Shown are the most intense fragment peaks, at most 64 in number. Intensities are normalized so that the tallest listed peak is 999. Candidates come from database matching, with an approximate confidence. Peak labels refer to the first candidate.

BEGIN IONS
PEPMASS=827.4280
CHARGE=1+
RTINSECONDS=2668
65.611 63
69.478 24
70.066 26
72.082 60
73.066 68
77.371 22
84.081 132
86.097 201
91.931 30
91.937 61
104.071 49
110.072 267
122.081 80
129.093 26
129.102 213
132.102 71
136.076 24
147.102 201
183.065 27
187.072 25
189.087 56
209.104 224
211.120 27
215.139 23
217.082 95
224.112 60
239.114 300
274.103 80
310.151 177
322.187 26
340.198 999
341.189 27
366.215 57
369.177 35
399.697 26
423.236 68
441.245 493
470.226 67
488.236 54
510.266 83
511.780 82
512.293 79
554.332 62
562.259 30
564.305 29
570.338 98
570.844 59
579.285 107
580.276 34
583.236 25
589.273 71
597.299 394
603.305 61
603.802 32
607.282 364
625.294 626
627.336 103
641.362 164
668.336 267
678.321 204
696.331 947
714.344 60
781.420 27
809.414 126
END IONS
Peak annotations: y1+ 132.102; y3+ 340.198; y4+ 441.245; y5+ 554.332; y6+ 641.362; b2+ 187.072; b3+ 274.103; b5+ 488.236; b6+ 625.294; b7+ 696.331; y3-H2O+ 322.187; y4-H2O+ 423.236; b4-H2O+ 369.177; b5-H2O+ 470.226; b6-H2O+ 607.282; b7-H2O+ 678.321; a6+ 597.299; a7+ 668.336; precursor-H2O+ 809.414; internal ES-CO 189.087; internal HA 209.104; internal TH-CO 211.120; internal IT 215.139; internal ES 217.082; internal TH 239.114; internal THA 310.151; immonium L/I 86.097; immonium H 110.072
Peptide: GESITHAL (prob. 99%)
Mods: none; Elemental formula: C35H58N10O13; Monoisotopic mass: 826.4185 Da; Mass error: +2.7 ppm; Share of listed intensity explained: 74%; Cleavages seen: 6 of 7; Taxon: Homo sapiens

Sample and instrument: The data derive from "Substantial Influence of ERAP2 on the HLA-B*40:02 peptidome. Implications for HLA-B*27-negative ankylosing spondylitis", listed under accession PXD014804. Sampled organism(s): Homo sapiens. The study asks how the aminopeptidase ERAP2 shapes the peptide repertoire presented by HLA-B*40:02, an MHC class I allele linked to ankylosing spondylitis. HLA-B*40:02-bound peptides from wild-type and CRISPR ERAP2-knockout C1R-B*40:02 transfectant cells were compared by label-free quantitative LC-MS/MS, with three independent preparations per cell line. Sample details: strain: HMy2.C1R transfected with HLA-B*40:02; material: B lymphoblastoid cells; extract: HLA class I-bound peptides (W6/32 immunoaffinity, acid elution). Protease: none. Mass spectrometer: Q Exactive. Fragmentation method: HCD.